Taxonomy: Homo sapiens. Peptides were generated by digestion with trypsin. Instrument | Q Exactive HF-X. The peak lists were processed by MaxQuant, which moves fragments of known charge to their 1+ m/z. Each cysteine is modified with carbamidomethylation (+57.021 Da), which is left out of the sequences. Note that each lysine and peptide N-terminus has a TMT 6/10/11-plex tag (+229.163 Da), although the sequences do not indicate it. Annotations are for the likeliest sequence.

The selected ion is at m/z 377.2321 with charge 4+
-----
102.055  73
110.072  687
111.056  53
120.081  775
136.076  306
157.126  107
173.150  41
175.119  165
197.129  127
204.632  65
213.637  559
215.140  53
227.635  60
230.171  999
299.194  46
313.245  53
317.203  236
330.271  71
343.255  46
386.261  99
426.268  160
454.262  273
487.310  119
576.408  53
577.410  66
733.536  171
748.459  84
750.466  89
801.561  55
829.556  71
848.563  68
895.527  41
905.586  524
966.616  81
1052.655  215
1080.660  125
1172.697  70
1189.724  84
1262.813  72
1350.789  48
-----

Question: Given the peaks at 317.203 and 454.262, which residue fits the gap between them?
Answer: The separation is 137.059, consistent with histidine (H) at residue mass 137.059.

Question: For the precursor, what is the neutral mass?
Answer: The neutral mass is 1504.899 Da, from (m/z − 1.00728) × 4.

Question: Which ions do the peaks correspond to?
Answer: 230.171 -> cleaved tag, 120.081 -> Imm-F, 110.072 -> Imm-H, 905.586 -> y4, 454.262 -> b2, 317.203 -> b1, 1052.655 -> y5, 733.536 -> y2, 426.268 -> a2, 1189.724 -> y6, 1172.697 -> y6-NH3, 848.563 -> y3, 227.635 -> b2++

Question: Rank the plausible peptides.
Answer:
1. SHFGDKK - almost certain, 99%

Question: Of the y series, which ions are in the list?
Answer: y2, y3, y4, y5 and y6.

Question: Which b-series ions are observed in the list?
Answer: b1 and b2.